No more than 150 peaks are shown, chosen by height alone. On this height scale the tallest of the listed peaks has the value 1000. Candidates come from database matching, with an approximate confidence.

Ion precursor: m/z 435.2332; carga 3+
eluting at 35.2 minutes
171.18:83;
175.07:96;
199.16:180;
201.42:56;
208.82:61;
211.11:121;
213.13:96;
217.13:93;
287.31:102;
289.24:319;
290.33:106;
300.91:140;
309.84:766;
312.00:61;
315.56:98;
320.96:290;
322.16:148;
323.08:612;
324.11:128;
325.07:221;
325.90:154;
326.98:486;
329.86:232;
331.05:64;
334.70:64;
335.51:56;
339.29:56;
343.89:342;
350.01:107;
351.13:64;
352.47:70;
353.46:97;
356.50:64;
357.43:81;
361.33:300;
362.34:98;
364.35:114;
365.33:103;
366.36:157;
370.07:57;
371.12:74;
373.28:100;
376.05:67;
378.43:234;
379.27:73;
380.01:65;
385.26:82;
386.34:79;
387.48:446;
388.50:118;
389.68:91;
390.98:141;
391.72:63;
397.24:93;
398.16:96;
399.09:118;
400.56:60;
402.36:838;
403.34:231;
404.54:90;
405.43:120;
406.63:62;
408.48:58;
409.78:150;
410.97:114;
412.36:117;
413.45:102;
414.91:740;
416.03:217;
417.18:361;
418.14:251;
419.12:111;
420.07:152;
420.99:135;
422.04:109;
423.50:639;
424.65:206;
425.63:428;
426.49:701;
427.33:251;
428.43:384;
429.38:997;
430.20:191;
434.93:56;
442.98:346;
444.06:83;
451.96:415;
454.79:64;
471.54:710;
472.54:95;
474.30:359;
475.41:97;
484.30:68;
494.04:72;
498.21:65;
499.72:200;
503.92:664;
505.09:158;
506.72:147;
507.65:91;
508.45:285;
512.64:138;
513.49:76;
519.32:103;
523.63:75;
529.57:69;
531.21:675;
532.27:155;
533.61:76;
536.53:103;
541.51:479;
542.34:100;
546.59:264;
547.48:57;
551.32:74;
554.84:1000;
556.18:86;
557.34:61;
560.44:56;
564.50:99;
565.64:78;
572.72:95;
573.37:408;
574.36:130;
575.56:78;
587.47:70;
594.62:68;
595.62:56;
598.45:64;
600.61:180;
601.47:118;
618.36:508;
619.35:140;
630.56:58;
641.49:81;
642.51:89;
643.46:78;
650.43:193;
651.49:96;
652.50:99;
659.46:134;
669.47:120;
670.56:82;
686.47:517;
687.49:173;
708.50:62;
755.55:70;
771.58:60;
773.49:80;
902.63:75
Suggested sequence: ELTDAESRALAK, probable, 85%
Elemental formula: C54H94N16O21
Precursor error: -0.1 ppm
Bond coverage: 4 of 11
From protein: Transcription factor EB (TFEB, P19484)
Neutral mass: 1302.678 Da
Order not shown by the fragments: E1-L2, T3-D4, A5-E6, S7-R8, A9-K12
Labelled peaks: [(323.08, "y6++"), (402.36, "y4"), (403.34, "y4 13C"), (423.50, "y8++"), (429.38, "parent-H2O+++"), (451.96, "b8++"), (531.21, "y10++")]

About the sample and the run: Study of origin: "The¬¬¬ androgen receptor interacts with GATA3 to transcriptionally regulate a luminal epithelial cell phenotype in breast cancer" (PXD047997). The specimen is from Homo sapiens. Sample details: material: breast cancer cell line chromatin; extract: chromatin immunoprecipitation (RIME). enzyme=trypsin. Acquired on LTQ Orbitrap Velos with CID. Fragment tolerance: 0.5 m/z.